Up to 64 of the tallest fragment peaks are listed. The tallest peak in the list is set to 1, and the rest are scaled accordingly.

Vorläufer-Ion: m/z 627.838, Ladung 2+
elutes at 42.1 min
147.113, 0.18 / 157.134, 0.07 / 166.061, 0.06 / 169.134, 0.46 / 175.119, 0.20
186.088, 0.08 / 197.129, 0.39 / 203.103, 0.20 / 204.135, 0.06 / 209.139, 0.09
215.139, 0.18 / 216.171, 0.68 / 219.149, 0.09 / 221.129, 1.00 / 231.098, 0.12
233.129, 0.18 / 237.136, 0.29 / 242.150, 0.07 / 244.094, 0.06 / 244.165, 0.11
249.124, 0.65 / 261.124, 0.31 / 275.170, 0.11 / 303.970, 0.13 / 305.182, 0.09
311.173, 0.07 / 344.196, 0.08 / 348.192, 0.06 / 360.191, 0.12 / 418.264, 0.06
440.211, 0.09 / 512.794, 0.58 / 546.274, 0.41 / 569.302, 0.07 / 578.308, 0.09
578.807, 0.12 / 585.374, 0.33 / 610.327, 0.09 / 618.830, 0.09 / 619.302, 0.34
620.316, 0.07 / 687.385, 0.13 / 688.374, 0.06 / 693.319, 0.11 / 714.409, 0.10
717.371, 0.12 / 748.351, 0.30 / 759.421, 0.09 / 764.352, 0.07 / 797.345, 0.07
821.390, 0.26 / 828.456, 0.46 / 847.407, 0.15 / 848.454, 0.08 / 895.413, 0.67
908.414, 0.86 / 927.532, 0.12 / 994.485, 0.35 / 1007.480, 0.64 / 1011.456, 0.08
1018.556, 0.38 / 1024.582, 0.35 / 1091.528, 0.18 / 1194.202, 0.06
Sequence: TEPVNEPVLTR
Match probability: 0.99
Modifications: none
Chemical formula: C54H91N15O19
Calculated mass: 1253.6616 Da
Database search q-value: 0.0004
Organism: Bos taurus
Stretches of unproven order: T1-E2, P7-T10
Peak assignments:
mz,ion
175.119,y1
585.374,y5
714.409,y6
828.456,y7
927.532,y8
1024.582,y9
512.794,y9++
231.098,b2
203.103,a2
618.830,prec-H2O++
Likely co-fragmented peptide: YPVFEGQETGK, charge 2, m/z 627.81; its peaks: y1 147.113, y2 204.135, b2 261.124, y3 305.182, b3 360.191, y6 619.302, y7 748.351, y8 895.413, y9 994.485

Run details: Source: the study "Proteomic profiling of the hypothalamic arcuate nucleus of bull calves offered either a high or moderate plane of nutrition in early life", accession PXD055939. Sample origin: Bos taurus. Sample details: material: hypothalamic arcuate nucleus. For digestion, trypsin was used. Acquired on Q Exactive HF with HCD.